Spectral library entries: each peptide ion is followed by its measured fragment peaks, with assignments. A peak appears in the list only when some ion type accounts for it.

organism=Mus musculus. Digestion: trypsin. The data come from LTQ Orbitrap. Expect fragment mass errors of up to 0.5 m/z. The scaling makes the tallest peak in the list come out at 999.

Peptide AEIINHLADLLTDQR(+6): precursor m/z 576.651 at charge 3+
[201.1,79] b2+
[263.2,105] y4++
[309.3,297] y2+
[319.8,163] y5++
[376.3,142] y6++
[424.2,465] y3+
[489.2,110] b9++
[525.3,963] y4+
[545.7,699] b10++
[553.0,132] y14+++
[602.2,999] b11++
[620.4,175] y5-H2O+
[638.4,280] y5+
[764.5,256] y13++
[977.5,367] b9+
[1090.7,258] b10+
ID confidence: high

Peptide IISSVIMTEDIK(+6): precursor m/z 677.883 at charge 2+
[227.2,88] b2+
[381.2,113] y3+
[482.2,256] b5-H2O+
[500.2,332] b5+
[510.4,165] y4+
[611.4,293] y5+
[612.5,80] y5+ isotope
[613.4,176] b6+
[726.3,105] b7-H2O+
[742.3,303] y6+
[744.4,78] b7+
[827.3,181] b8-H2O+
[855.5,999] y7+
[954.5,104] y8+
[1128.4,778] y10+
ID confidence: high